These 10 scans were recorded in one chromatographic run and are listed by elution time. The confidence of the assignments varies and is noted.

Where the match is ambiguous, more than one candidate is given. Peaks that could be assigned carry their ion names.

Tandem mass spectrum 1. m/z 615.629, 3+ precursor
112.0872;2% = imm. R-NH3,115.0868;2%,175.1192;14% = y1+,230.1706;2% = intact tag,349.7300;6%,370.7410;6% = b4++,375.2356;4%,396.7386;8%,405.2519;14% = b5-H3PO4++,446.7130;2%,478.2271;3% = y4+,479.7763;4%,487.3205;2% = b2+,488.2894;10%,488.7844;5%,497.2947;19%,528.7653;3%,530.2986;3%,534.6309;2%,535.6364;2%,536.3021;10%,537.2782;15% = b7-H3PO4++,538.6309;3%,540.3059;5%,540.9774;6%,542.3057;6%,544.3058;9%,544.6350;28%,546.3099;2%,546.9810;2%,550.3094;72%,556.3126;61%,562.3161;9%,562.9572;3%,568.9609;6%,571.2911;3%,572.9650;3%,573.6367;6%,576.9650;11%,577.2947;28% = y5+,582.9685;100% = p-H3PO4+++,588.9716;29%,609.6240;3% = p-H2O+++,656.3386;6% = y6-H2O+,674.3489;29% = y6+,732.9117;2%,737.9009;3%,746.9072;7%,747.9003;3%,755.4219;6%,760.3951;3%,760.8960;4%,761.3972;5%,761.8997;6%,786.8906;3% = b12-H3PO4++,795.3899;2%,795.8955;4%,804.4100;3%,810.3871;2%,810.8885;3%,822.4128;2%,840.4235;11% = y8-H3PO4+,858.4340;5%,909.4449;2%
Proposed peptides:
#1 (+229.16)-TRPRS(+79.97)PS(+79.97)PVSSER - probable, 90%
Bond coverage: 6 of 12; Source protein: Titin (Ttn, A2ASS6)

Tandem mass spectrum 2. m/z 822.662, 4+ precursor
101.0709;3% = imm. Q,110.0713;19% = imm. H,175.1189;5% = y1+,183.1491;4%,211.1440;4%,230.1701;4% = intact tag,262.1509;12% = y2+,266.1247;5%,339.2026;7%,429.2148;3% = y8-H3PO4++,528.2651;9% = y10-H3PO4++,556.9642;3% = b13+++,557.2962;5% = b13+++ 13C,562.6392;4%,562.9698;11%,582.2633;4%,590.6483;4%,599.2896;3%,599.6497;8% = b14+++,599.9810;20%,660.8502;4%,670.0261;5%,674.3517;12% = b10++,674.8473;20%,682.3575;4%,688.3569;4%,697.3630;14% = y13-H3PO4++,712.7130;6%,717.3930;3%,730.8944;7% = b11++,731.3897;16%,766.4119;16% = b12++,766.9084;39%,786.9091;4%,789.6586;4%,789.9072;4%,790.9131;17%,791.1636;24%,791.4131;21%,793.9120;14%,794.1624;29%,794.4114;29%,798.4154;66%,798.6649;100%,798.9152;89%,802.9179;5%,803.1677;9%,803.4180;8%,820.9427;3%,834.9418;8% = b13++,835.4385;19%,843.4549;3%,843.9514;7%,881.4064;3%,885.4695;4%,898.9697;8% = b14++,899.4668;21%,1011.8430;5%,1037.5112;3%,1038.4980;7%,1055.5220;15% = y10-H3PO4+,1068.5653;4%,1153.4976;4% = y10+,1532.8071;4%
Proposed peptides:
#1 (+229.16)-QGHREPVQGEIAHQPLQPTGPSS(+79.97)RESR - uncertain, 40%
#2 (+229.16)-QGHREPVQGEIAHQPLQPTGPS(+79.97)SRESR - uncertain, 40%
#3 (+229.16)-QGHREPVQGEIAHQPLQPTGPSSRES(+79.97)R - outside chance, 5%
Source protein: Histidine-rich calcium-binding protein (Hrc, Q9WVE4)

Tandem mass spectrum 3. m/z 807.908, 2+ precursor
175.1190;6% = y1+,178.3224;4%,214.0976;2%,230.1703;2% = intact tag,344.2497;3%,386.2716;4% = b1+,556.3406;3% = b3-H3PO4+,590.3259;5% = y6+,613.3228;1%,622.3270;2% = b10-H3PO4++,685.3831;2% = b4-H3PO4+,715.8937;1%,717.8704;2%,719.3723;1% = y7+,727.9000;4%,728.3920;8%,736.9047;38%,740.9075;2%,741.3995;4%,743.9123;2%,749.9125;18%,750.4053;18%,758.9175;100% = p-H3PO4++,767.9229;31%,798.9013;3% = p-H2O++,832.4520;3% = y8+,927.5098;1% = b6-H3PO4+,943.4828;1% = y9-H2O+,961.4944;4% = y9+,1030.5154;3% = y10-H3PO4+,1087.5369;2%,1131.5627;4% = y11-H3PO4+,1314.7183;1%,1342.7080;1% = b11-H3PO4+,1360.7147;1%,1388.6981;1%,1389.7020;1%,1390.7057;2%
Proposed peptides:
#1 (+229.16)-RTS(+79.97)ELEAASSVR - probable, 95%
#2 (+229.16)-RT(+79.97)SELEAASSVR - outside chance, 5%
Bond coverage: 6 of 11; Source protein: Titin (Ttn, A2ASS6)

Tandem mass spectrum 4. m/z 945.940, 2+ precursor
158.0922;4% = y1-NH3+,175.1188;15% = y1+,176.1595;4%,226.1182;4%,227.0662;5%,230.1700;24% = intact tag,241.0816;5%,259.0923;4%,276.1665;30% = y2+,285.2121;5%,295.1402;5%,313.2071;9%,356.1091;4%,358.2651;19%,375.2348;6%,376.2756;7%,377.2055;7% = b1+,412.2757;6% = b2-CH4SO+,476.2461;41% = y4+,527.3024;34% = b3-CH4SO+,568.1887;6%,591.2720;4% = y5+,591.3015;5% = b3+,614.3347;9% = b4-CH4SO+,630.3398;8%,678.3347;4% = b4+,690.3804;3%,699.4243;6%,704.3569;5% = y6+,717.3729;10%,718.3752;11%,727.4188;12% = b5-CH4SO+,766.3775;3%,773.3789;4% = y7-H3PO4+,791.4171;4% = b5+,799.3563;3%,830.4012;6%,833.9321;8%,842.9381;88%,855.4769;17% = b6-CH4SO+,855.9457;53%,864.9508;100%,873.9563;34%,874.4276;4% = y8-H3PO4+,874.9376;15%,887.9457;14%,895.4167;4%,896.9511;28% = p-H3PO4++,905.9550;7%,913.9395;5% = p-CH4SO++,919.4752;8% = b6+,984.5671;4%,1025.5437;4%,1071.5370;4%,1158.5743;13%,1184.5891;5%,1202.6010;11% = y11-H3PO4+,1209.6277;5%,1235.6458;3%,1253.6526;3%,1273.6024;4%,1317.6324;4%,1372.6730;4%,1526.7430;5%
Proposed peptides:
#1 (+229.16)-M(+15.99)VDSLQTS(+79.97)LDAETR - probable, 85%
#2 (+229.16)-M(+15.99)VDSLQT(+79.97)SLDAETR - outside chance, 10%
Bond coverage: 10 of 13

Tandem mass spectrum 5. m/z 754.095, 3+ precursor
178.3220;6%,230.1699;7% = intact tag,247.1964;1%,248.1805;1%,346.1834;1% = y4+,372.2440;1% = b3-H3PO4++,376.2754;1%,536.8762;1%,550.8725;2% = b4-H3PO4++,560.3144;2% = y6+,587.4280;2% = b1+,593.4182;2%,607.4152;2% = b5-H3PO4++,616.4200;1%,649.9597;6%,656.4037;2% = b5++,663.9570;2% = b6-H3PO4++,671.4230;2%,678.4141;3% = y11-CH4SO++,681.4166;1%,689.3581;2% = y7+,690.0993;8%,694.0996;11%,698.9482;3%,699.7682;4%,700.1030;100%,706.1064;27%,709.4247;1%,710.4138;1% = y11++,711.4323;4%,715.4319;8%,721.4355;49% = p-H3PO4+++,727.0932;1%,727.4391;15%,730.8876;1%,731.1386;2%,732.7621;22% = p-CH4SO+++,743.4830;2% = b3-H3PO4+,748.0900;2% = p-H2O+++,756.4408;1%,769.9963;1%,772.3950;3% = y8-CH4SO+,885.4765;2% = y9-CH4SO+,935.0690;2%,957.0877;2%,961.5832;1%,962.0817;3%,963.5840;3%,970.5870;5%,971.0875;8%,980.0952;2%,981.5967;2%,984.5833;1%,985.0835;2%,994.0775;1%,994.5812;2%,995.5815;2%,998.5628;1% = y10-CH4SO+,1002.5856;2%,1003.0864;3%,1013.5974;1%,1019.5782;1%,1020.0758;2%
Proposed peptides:
#1 (+229.16)-K(+229.16)SS(+79.97)K(+229.16)LIM(+15.99)ELTGGGR - uncertain, 60%
#2 (+229.16)-K(+229.16)S(+79.97)SK(+229.16)LIM(+15.99)ELTGGGR - outside chance, 35%
Source protein: Myozenin-1 (Myoz1, Q9JK37)

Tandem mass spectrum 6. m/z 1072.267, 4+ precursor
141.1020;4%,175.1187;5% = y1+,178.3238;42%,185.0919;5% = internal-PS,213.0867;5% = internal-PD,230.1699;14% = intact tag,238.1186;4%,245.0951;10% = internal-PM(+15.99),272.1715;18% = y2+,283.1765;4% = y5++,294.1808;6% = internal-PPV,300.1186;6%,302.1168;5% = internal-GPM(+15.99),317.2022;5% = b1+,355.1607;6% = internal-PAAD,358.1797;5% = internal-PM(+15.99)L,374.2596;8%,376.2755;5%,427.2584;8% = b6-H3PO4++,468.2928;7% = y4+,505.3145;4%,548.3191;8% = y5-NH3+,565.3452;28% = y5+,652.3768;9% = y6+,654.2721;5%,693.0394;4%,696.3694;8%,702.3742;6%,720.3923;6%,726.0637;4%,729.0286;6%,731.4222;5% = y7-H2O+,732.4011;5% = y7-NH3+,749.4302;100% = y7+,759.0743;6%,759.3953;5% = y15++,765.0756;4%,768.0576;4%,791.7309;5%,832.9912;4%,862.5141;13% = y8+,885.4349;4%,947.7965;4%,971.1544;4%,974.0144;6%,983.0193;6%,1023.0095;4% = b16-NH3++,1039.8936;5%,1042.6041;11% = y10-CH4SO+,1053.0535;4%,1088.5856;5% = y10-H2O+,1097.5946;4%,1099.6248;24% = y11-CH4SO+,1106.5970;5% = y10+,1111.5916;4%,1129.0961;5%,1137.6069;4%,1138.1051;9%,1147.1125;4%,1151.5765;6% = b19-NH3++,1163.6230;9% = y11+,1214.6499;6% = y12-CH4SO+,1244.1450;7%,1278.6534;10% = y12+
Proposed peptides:
#1 (+229.16)-SPLRTS(+79.97)LSSLRSEHSNGTVAPDS(+79.97)PAADGPM(+15.99)LPSPPVPR - outside chance, 20%
#2 (+229.16)-SPLRT(+79.97)SLSSLRSEHSNGTVAPDS(+79.97)PAADGPM(+15.99)LPSPPVPR - outside chance, 10%
#3 (+229.16)-SPLRTS(+79.97)LSSLRSEHS(+79.97)NGTVAPDSPAADGPM(+15.99)LPSPPVPR - outside chance, 5%
#4 (+229.16)-SPLRTS(+79.97)LSSLRS(+79.97)EHSNGTVAPDSPAADGPM(+15.99)LPSPPVPR - outside chance, 5%

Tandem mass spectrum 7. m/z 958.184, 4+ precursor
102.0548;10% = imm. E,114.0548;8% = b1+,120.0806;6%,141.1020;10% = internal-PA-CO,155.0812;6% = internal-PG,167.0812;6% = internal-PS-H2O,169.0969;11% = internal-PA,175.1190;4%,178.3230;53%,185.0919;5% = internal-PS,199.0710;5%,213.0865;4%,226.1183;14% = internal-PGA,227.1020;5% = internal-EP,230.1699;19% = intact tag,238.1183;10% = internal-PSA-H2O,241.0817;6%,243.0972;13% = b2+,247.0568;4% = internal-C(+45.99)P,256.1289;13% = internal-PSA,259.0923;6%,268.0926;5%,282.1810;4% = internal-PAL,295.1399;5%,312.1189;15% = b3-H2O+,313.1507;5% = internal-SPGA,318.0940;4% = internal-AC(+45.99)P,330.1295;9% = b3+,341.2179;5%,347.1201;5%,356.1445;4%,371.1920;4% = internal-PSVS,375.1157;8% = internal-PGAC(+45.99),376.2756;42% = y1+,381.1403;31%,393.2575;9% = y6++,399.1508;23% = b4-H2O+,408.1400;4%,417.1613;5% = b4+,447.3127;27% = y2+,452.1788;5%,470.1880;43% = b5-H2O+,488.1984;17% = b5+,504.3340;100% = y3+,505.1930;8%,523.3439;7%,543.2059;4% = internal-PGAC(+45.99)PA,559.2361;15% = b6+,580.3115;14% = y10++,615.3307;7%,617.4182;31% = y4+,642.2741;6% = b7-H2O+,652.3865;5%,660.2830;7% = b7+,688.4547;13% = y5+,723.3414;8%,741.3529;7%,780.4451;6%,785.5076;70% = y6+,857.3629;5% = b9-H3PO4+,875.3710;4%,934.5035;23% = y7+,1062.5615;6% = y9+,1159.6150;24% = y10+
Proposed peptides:
#1 (+42.01)-AESSAATQS(+79.97)PSVSSSSSGAEPSALGGGGGSPGAC(+45.99)PALGAK(+229.16) - outside chance, 15%
#2 (+42.01)-AESSAATQSPS(+79.97)VSSSSSGAEPSALGGGGGSPGAC(+45.99)PALGAK(+229.16) - outside chance, 15%
#3 (+42.01)-AESSAATQSPSVSSSSSGAEPSALGGGGGS(+79.97)PGAC(+45.99)PALGAK(+229.16) - outside chance, 10%
#4 (+42.01)-AESSAATQSPSVS(+79.97)SSSSGAEPSALGGGGGSPGAC(+45.99)PALGAK(+229.16) - outside chance, 10%

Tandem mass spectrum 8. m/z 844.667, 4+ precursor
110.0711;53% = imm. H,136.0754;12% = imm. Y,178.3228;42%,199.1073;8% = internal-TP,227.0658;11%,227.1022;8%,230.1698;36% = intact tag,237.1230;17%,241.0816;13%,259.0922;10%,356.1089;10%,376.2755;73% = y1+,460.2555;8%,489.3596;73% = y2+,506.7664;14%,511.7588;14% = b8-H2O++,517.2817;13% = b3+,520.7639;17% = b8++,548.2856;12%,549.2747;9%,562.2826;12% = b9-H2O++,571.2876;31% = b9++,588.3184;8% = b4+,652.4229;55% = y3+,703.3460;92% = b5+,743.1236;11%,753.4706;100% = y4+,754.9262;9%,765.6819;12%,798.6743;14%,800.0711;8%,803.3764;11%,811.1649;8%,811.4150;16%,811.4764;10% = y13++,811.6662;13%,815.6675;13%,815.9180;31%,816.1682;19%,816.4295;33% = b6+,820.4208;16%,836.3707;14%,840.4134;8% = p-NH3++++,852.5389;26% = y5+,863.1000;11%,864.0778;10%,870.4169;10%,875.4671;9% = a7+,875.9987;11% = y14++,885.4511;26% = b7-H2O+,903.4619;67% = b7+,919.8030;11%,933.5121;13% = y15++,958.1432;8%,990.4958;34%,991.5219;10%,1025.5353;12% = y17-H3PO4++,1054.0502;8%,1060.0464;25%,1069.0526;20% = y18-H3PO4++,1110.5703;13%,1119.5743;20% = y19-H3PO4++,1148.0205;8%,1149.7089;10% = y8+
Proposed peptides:
#1 (+229.16)-TGEADLSHTSS(+79.97)DDESRAGTPSLVTYLK(+229.16) - favoured, 75%
#2 (+229.16)-TGEADLSHTS(+79.97)SDDESRAGTPSLVTYLK(+229.16) - outside chance, 20%
Source protein: Obscurin (Obscn, A2AAJ9)

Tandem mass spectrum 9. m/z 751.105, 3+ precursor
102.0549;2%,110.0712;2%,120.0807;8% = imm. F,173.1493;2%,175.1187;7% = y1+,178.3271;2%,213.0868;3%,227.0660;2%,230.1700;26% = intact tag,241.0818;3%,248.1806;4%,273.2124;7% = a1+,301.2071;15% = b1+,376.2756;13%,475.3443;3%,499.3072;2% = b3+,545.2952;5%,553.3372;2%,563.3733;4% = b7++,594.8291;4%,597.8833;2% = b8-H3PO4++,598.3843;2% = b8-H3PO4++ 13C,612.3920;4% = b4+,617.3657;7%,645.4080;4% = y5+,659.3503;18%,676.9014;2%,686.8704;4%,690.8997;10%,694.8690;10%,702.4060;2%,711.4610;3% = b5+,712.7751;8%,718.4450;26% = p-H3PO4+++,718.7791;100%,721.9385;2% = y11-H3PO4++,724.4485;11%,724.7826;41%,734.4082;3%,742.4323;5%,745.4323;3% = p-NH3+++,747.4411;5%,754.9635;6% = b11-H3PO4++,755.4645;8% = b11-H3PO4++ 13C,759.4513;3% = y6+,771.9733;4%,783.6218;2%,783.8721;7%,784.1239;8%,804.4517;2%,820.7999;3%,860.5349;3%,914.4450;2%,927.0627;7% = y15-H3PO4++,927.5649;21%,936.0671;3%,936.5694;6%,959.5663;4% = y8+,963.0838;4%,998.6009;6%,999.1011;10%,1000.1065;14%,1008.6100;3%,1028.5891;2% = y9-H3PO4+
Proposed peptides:
#1 (+229.16)-APTIVGK(+229.16)S(+79.97)SLNPILFR - secure, 98%
Bond coverage: 9 of 15; Source protein: Dolichyl-diphosphooligosaccharide--protein glycosyltransferase 48 kDa subunit (Ddost, O54734)

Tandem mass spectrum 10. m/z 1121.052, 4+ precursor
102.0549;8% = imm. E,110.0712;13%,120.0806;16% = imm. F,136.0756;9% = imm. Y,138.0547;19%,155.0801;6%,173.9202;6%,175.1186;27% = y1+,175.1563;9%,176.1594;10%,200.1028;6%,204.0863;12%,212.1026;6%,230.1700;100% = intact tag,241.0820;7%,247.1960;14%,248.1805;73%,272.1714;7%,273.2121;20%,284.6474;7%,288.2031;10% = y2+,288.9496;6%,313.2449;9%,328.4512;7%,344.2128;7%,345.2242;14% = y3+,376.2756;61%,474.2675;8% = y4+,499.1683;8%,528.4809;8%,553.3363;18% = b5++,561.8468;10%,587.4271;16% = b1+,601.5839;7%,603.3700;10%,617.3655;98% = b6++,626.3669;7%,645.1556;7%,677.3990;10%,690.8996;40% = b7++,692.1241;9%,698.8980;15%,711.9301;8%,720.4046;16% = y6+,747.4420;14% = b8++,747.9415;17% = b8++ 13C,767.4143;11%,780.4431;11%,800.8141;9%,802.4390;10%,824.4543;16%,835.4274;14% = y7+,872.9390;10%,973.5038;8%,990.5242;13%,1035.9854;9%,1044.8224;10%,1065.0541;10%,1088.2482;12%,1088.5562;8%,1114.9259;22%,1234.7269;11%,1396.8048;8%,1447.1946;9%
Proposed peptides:
#1 (+229.16)-K(+229.16)IEFEQFLPMMQAIS(+79.97)NNK(+229.16)DQGGY(+79.97)EDFVEGLR - probable, 90%
Bond coverage: 11 of 30; Source protein: Myosin light chain 1/3, skeletal muscle isoform (Myl1, P05977)

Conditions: Taxon: Mus musculus. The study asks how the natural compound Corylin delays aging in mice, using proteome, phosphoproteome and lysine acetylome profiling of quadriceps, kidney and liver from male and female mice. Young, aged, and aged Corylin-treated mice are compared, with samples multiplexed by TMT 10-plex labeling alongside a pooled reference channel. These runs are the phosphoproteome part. Recorded for this sample: strain: C57BL/6J; material: quadriceps muscle; extract: TiO2 phosphopeptide enrichment (acetyl-lysine flow-through); sex: male; mixed groups: young, aged, aged + Corylin, pooled reference. Digestion protease: trypsin. MS instrument: Orbitrap Fusion Lumos.